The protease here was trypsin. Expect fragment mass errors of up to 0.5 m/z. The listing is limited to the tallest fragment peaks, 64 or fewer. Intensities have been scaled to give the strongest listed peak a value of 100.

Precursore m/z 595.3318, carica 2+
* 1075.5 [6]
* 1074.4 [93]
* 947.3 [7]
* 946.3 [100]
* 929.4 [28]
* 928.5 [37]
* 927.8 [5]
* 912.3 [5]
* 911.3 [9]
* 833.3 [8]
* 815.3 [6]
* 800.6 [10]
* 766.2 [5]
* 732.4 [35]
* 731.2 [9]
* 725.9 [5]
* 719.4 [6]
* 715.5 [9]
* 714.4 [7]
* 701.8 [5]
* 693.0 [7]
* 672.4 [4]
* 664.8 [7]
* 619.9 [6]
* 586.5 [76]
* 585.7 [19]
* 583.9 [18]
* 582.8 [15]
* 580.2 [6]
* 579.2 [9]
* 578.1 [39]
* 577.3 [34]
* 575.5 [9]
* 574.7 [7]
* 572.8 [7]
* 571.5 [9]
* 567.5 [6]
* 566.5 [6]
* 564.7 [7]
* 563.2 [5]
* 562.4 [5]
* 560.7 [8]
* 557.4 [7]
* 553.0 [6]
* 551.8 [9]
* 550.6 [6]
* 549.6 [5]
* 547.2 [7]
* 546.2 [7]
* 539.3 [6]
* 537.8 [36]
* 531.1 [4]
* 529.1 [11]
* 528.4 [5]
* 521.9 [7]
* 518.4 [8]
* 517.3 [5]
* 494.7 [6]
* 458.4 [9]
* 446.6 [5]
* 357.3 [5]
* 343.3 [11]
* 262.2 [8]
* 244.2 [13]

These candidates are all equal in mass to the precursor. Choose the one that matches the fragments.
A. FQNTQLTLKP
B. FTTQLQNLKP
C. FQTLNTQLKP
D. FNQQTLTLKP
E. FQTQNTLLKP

Answer: D

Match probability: 99%
Interpreted peaks:
b8	946.3
b9	1074.4
prec-H2O^2+	586.5
y8	928.5
b9^2+	537.8
b6	732.4
y8 iso1	929.4
y2	244.2
y7	800.6
b6-NH3	715.5
y4	458.4
y5	571.5
b2	262.2
b4	518.4
b6-H2O	714.4
b8 iso1	947.3
y9^2+	521.9
b9 iso1	1075.5
y3	357.3
y6	672.4